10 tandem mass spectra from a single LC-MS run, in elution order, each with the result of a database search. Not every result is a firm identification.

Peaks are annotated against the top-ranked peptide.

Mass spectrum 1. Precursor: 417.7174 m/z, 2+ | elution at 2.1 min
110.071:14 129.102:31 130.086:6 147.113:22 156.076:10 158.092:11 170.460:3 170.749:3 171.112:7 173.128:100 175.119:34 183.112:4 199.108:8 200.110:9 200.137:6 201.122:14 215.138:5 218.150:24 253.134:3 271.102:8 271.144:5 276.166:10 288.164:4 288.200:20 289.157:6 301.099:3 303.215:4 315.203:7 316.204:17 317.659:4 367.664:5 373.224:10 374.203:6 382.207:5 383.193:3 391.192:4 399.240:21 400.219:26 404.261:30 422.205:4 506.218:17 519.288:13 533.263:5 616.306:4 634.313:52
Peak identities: {"y1": 147.113, "y2": 303.215, "y3": 404.261, "y4": 519.288, "y5": 634.313, "y5++": 317.659, "y6++": 374.203, "b2": 201.122, "y1-H2O": 129.102, "y1-NH3": 130.086, "y5-H2O": 616.306, "b2-H2O": 183.112, "a2": 173.128}
Possible identities: {"SLDDTRK": "almost certain"}
Modifications: none

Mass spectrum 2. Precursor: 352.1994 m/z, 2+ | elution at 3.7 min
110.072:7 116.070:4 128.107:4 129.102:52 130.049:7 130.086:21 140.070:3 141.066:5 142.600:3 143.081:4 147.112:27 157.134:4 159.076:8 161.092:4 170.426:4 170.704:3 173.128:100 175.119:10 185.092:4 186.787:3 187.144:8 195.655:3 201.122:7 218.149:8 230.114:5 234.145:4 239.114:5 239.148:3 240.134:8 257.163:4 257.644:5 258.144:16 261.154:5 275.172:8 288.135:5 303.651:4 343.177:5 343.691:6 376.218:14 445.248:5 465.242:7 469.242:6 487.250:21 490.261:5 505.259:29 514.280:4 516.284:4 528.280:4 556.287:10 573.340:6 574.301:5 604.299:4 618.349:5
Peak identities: nothing assigned
Possible identities: unidentified

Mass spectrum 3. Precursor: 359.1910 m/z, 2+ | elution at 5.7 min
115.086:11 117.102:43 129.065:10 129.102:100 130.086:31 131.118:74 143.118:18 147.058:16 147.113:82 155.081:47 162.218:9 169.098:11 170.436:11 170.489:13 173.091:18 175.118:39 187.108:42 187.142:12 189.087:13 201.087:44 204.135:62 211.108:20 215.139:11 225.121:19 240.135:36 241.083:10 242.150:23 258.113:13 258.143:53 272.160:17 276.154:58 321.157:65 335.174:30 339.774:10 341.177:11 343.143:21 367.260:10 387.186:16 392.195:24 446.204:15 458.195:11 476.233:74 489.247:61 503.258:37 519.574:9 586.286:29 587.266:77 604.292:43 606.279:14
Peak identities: nothing assigned
Possible identities: no confident match

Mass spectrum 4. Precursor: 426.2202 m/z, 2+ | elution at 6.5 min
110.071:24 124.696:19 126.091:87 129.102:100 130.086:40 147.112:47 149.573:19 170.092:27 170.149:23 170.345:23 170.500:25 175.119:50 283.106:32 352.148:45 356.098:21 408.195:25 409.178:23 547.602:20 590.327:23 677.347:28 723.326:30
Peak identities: nothing assigned
Possible identities: none found

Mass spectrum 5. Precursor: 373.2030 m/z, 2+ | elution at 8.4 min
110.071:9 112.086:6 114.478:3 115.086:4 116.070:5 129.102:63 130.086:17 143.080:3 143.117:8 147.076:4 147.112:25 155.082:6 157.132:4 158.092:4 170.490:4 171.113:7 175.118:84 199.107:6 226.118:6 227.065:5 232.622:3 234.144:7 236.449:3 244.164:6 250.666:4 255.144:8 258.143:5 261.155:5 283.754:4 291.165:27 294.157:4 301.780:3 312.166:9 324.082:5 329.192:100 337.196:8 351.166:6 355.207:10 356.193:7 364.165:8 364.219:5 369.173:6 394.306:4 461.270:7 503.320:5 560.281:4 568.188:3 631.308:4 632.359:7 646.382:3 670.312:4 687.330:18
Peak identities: nothing assigned
Possible identities: no reliable match

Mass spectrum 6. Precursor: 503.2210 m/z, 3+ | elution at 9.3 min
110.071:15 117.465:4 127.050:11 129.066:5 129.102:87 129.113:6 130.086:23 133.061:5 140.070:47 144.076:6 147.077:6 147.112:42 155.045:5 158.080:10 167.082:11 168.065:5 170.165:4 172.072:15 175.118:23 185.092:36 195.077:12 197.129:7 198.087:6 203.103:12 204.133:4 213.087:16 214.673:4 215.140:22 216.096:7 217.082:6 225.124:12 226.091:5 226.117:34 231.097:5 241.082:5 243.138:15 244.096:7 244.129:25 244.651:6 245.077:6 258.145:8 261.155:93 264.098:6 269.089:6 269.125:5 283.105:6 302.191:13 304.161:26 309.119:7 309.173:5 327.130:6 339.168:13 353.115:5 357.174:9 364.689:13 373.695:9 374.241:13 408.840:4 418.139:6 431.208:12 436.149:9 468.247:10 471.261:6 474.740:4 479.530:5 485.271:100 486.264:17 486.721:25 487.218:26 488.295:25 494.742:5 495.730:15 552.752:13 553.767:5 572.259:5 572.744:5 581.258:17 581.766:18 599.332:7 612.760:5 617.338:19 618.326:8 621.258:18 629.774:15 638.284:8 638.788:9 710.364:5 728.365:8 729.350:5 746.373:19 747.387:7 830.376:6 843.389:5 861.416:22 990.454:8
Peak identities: nothing assigned
Possible identities: none found

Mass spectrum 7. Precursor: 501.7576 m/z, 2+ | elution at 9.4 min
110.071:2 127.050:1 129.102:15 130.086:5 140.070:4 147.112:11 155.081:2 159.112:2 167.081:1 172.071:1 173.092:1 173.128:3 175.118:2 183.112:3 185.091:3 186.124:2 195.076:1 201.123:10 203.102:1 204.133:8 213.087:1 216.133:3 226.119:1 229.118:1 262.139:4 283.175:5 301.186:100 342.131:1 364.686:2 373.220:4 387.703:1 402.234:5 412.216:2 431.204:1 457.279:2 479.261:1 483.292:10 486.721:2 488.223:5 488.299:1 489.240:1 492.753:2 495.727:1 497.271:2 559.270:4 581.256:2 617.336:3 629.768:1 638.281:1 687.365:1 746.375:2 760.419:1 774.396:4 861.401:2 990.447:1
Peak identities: {"y1": 147.112, "y2": 262.139, "y5": 559.270, "y6": 687.365, "y7": 774.396, "y7++": 387.703, "b2": 229.118, "y1-H2O": 129.102, "y1-NH3": 130.086, "b5-H2O": 497.271, "a2": 201.123, "p-H2O++": 492.753}
Possible identities: {"EVSKAPEDK": "highly likely"}
Modifications: none

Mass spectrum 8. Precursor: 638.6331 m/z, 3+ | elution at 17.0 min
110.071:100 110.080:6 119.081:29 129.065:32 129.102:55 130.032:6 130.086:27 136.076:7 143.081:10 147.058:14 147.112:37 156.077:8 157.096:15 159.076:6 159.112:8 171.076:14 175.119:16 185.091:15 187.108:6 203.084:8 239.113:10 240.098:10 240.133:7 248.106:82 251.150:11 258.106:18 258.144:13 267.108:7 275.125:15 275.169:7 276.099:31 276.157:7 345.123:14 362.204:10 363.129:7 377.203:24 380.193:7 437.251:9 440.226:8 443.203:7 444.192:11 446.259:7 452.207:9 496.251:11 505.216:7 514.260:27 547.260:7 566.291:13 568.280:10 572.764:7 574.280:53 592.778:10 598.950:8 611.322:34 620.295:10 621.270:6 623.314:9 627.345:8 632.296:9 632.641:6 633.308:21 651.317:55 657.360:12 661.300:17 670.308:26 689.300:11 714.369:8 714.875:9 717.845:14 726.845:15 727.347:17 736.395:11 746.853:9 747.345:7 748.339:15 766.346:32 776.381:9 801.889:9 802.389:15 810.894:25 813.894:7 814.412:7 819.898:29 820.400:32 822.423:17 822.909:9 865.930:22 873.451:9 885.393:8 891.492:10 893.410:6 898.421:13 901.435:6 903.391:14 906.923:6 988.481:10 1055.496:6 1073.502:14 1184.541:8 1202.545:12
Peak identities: nothing assigned
Possible identities: no reliable match

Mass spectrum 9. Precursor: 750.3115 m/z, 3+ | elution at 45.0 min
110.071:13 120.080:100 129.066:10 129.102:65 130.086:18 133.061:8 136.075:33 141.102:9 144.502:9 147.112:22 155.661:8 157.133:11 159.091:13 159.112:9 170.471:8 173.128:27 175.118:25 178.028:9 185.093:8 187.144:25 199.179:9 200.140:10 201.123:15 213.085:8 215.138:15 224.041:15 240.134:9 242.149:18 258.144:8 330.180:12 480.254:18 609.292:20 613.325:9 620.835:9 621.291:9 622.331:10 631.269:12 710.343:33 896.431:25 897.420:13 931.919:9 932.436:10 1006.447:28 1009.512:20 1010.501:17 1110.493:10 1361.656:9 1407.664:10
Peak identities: nothing assigned
Possible identities: no reliable match

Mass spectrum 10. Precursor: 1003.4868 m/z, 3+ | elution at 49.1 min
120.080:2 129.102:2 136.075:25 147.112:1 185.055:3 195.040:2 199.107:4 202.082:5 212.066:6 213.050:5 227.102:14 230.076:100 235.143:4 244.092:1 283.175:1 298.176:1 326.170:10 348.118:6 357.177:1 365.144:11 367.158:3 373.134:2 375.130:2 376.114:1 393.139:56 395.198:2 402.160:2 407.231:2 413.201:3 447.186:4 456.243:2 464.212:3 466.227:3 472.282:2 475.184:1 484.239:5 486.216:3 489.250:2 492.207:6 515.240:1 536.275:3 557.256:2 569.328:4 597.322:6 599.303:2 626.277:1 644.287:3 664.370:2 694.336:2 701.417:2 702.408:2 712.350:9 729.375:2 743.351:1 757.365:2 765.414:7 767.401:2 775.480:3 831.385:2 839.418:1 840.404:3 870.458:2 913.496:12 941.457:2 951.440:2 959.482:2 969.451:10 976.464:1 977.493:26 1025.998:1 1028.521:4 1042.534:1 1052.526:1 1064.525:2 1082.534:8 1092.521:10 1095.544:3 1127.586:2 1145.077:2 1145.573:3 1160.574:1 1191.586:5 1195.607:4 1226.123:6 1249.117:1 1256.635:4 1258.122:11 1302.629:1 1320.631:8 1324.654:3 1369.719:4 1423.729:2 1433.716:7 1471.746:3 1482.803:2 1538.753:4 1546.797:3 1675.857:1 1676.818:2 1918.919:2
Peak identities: nothing assigned
Possible identities: none found

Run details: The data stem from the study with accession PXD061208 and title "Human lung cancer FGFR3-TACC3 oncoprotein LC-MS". The sample was obtained from Homo sapiens. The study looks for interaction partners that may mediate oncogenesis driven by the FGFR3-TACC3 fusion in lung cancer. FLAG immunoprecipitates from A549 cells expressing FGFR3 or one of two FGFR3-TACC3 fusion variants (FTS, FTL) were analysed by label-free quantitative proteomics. RIPA lysis, anti-FLAG M2 bead immunoprecipitation, FASP trypsin digestion; nanoLC (C18, 60 min gradient) on Orbitrap Exploris 480 with FAIMS (-40/-60 V), DDA HCD, label-free. Recorded for this sample: strain: A549; material: cell lysate immunoprecipitate; genotype: FGFR3 overexpression; extract: anti-FLAG immunoprecipitation. The digest was prepared with trypsin. The peptide ions were fragmented by HCD; the mass spectrometer was Orbitrap Exploris 480.